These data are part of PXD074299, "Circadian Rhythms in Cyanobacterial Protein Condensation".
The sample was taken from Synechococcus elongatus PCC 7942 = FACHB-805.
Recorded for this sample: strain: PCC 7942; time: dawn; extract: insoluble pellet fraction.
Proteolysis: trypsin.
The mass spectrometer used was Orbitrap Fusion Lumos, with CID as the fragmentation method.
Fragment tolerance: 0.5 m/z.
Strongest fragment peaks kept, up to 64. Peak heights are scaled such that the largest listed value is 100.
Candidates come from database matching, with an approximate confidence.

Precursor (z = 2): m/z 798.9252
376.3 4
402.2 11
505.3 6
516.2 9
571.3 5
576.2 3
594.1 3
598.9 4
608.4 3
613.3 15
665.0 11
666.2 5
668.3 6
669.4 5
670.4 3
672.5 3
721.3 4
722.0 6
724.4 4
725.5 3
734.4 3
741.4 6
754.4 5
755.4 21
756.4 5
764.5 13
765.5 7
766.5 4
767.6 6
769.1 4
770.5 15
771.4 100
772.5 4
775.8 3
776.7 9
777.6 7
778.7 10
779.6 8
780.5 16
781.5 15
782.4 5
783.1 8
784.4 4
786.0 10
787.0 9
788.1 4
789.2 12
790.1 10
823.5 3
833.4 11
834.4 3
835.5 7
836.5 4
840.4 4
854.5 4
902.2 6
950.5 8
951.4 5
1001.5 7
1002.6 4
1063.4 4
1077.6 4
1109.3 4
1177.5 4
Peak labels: 764.5 (y6); 950.5 (y8 +AD); 833.4 (b6); 765.5 (y6 isotope); 834.4 (b6 isotope); 951.4 (y8 isotope)
Rank 1: [TMT6plex]-TQTSADYIEAIR
ID confidence: 35%
Also possible: [TMT6plex]-NYDGHIYEK[TMT6plex] - 15%; none of these - 50%
The fragments do not clearly separate these candidates.
Neutral mass: 1595.836 Da